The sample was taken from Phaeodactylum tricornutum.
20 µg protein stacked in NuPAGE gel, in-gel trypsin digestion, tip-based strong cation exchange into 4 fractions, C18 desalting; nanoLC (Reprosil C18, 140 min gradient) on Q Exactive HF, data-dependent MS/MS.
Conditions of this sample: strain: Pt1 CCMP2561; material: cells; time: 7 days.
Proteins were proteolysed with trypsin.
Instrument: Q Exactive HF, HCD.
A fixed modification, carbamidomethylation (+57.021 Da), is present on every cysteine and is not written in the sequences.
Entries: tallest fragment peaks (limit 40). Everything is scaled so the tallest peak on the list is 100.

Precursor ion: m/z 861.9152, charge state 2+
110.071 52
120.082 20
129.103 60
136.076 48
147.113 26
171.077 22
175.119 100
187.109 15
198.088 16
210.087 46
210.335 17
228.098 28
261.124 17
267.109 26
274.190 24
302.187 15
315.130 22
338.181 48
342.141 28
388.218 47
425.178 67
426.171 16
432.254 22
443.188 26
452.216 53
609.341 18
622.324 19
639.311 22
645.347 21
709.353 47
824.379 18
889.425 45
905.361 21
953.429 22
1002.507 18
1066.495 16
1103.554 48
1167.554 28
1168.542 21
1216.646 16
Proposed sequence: [Acetyl]-ANNTLTIEDSGIGM[Oxidation]TK (0.85)
Calculated mass: 1721.8142 Da; Intensity explained: 55%; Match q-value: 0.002; Taxon: Phaeodactylum tricornutum; Stretches of unproven order: A1-N2, G11-I12, G13-T15
Fragment assignments: y1-H2O 129.10, y1 147.11, b2-H2O 210.09, b2 228.10, b3 342.14, y4-CH4SO 388.22, b4-H2O 425.18, b4 443.19, y4 452.22, y6 622.32, b6-H2O 639.31, y7 709.35, y8 824.38, y9-CH4SO 889.43, y9 953.43, y10-CH4SO 1002.51, y10 1066.50, y11-CH4SO 1103.55, y11 1167.55, y12-CH4SO 1216.65